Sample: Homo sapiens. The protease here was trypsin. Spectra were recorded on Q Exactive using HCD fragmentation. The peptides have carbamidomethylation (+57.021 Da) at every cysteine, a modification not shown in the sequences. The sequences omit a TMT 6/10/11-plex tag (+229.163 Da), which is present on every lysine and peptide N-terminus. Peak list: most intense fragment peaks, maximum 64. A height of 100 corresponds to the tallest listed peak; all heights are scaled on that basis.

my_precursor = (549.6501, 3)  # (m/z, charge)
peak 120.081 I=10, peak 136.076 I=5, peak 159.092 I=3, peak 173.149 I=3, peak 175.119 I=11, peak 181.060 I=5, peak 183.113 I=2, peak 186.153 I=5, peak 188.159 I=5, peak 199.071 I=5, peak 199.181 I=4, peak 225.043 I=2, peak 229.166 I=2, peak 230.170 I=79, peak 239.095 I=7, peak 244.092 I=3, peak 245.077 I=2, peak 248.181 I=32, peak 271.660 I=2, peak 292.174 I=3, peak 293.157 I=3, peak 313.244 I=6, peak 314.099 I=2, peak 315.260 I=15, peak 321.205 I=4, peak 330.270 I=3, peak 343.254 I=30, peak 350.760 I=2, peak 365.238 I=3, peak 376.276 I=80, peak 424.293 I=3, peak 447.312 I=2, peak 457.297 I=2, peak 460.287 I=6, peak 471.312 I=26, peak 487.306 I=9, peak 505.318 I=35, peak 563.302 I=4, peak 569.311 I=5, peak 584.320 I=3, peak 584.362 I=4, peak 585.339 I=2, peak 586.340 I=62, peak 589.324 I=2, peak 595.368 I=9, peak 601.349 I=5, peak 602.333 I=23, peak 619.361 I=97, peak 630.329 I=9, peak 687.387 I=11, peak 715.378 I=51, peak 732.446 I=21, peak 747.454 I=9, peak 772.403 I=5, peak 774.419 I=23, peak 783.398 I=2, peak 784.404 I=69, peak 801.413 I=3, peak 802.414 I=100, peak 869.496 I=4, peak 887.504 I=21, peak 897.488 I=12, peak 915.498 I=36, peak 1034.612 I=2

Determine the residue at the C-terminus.
K = lysine.

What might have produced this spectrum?
* IQDESLINEK: very high, 99%

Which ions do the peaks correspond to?
- whole tag, 230.170
- internal-QD, 244.092
- internal-DE, 245.077
- a(1), 315.260
- b(1), 343.254
- y(1), 376.276
- b(2), 471.312
- y(2)-H2O, 487.306
- y(2), 505.318
- b(3)-NH3, 569.311
- b(3), 586.340
- y(3)-H2O, 601.349
- y(3)-NH3, 602.333
- y(3), 619.361
- a(4), 687.387
- b(4), 715.378
- y(4), 732.446
- a(5), 774.419
- b(5)-H2O, 784.404
- b(5), 802.414
- a(6), 887.504
- b(6)-H2O, 897.488
- b(6), 915.498

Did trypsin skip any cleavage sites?
None present.

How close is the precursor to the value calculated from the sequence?
The theoretical value, m/z 549.6504, yields a relative error of -0.5 ppm.

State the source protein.
Serine/threonine-protein phosphatase 6 regulatory ankyrin repeat subunit B (ANKRD44, Q8N8A2), residues 929 to 938.

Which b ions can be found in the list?
b1, b2, b3, b4, b5 and b6.